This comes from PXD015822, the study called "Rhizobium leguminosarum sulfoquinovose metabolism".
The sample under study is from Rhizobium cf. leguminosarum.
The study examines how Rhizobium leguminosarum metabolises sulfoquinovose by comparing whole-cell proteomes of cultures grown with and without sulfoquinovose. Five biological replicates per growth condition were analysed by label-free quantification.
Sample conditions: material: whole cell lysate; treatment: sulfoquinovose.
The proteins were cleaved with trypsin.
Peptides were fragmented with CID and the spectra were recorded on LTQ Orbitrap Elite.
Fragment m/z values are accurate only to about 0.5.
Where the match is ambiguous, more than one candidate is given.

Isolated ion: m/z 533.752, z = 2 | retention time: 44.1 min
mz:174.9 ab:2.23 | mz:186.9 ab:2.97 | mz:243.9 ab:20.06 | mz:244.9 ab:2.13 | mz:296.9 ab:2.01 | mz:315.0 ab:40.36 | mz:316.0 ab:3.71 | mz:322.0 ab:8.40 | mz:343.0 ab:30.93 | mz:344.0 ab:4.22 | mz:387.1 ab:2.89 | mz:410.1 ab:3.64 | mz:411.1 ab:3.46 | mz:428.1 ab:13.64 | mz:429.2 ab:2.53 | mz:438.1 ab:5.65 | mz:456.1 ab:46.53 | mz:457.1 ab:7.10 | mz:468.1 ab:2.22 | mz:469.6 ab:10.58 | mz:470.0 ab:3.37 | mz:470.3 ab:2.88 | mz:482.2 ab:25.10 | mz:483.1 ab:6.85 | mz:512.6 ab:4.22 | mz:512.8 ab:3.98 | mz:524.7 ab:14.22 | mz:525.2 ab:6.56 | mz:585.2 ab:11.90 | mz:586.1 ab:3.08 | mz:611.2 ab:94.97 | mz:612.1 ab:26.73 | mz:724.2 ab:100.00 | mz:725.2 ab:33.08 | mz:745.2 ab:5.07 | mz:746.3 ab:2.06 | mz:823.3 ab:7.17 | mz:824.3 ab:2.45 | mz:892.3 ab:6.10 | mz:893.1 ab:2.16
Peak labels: 174.9 (y1), 243.9 (b3), 322.0 (y2), 343.0 (b4), 428.1 (a5), 438.1 (b5-H2O), 456.1 (b5), 457.1 (b5 isotope), 469.6 (y7(2+)), 482.2 (y3), 483.1 (y3 isotope), 524.7 (precursor-H2O(2+)), 585.2 (b6), 586.1 (b6 isotope), 611.2 (y4), 612.1 (y4 isotope), 724.2 (y5), 725.2 (y5 isotope), 745.2 (b7), 746.3 (b7 isotope), 823.3 (y6), 824.3 (y6 isotope), 892.3 (b8)
Top candidate: AGDVIEC(+57.02)FR
Reliability: 99%
Also possible: none
Elemental formula: C45H71N13O15S
Calculated mass: 1065.4913 Da
Share of listed intensity explained: 84%
Cleavages seen: 7 of 8
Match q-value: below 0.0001
Neutral mass: 1065.489 Da
Order not shown by the fragments: A1-G2